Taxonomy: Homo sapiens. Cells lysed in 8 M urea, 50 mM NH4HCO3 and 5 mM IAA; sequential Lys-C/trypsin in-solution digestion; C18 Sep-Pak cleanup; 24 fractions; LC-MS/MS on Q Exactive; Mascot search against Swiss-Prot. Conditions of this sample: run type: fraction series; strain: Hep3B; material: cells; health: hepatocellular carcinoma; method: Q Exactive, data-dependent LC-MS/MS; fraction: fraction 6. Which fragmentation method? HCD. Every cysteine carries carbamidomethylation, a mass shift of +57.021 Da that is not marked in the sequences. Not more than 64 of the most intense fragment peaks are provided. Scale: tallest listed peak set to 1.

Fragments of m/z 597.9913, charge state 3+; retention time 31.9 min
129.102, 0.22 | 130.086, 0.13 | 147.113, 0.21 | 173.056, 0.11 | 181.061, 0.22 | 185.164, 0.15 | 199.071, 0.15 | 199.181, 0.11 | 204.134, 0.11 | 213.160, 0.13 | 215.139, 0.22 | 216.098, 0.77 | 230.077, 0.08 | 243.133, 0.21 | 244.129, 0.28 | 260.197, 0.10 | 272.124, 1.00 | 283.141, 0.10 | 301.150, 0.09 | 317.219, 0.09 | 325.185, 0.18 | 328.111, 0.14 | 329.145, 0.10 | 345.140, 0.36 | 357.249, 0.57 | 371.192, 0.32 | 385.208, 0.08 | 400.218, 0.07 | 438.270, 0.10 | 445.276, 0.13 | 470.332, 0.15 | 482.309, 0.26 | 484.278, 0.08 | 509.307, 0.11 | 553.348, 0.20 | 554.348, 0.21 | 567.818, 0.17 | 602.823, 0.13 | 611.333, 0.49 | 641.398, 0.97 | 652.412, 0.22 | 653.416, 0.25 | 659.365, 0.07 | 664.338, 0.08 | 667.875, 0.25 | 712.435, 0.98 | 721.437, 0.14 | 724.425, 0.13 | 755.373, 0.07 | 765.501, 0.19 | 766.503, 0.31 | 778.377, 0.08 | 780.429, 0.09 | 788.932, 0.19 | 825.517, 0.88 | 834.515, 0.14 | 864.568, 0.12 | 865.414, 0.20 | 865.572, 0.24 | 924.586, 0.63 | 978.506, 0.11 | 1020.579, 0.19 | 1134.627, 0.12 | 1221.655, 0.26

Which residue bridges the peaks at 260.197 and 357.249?
With a residue mass of 97.053, proline (P) matches the gap of 97.052.

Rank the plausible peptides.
{"SQELLSNGELNHLPLK": "99%"}

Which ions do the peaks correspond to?
b2	216.098
y3	357.249
y11++	611.333
b3	345.140
int. QEL	371.192
y11	1221.655
y12++	667.875
y1-H2O	129.102
y1	147.113
y14++	788.932
y9	1020.579
y10++	567.818
b2-NH3	199.071
y4	470.332
y6	721.437
y7	834.515
b3-NH3	328.111
y1-NH3	130.086
y11-NH3++	602.823
y10	1134.627
y2	260.197
y14-NH3++	780.429
int. QELL	484.278
y12-NH3++	659.365

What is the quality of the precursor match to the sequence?
We calculate m/z 597.9915, so the error is -0.3 ppm.

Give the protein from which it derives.
Nucleolar transcription factor 1 (UBTF, P17480), residues 579 to 594.

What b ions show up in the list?
b2 and b3.

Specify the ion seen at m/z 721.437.
You are looking at y6 at m/z 721.437, which corresponds to the last 6 residues (NHLPLK), charge 1+.